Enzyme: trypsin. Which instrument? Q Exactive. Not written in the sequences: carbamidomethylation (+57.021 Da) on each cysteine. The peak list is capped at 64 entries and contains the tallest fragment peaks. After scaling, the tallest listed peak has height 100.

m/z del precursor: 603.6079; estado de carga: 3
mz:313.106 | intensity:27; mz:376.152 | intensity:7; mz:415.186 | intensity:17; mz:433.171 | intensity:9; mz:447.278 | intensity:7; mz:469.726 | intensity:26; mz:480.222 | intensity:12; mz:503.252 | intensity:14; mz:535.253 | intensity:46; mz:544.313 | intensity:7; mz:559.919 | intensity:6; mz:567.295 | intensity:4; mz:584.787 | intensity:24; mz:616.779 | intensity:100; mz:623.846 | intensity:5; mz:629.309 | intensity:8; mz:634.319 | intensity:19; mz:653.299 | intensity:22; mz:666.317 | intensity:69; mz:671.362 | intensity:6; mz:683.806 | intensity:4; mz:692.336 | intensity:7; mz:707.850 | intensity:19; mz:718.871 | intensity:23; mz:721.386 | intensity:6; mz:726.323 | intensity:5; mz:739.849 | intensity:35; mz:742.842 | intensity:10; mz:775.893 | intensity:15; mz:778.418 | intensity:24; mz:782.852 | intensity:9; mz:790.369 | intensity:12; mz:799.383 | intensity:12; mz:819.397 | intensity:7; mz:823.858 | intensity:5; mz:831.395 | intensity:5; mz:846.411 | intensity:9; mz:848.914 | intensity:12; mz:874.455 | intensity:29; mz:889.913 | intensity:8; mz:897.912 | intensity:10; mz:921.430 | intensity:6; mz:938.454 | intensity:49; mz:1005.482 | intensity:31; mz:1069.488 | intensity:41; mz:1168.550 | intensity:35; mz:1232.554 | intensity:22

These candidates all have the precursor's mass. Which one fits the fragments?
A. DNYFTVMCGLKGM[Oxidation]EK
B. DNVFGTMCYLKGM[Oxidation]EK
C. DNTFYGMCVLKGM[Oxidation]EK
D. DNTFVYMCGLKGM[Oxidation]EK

Result: D, DNTFVYMCGLKGM[Oxidation]EK.

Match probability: 0.99
Matched peaks:
ion	m/z
y8 2+	469.726
y4	480.222
y9-CH4SO 2+	503.252
y9 2+	535.253
y5-CH4SO	544.313
y10 2+	616.779
y11-CH4SO 2+	634.319
y11 2+	666.317
y12-CH4SO 2+	707.850
y6	721.386
y12 2+	739.849
y7	778.418
y13 2+	790.369
y8-CH4SO	874.455
y8-NH3	921.430
y8	938.454
y9	1069.488
y10-CH4SO	1168.550
y10	1232.554